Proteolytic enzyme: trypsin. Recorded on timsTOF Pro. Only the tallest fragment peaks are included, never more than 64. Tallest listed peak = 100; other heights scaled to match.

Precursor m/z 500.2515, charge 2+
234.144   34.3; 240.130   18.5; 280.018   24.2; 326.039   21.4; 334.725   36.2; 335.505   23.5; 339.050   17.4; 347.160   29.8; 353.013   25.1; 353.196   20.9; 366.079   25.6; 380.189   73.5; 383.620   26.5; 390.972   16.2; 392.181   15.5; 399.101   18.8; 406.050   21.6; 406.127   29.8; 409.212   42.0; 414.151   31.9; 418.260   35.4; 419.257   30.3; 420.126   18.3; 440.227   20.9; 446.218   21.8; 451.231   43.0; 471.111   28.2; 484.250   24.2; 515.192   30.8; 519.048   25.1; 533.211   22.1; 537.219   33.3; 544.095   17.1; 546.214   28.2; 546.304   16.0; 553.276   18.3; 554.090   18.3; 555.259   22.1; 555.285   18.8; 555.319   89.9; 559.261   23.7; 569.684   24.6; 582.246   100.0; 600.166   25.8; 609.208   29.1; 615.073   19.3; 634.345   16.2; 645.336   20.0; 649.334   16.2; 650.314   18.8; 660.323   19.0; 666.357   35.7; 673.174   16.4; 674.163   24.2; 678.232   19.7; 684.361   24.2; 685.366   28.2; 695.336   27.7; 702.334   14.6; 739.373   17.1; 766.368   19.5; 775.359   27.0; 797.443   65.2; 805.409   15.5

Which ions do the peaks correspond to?
234.144 y2+, 380.189 int. LEH, 409.212 int. HLAS, 418.260 y4+, 555.319 y5+, 582.246 b5+, 666.357 y6-H2O+, 684.361 y6+, 695.336 b6+, 766.368 b7+, 797.443 y7+

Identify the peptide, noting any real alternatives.
DSLEHLASK
How sure: near certain

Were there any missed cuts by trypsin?
No.

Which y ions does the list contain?
y2, y4, y5, y6 and y7.

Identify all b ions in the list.
b5, b6 and b7.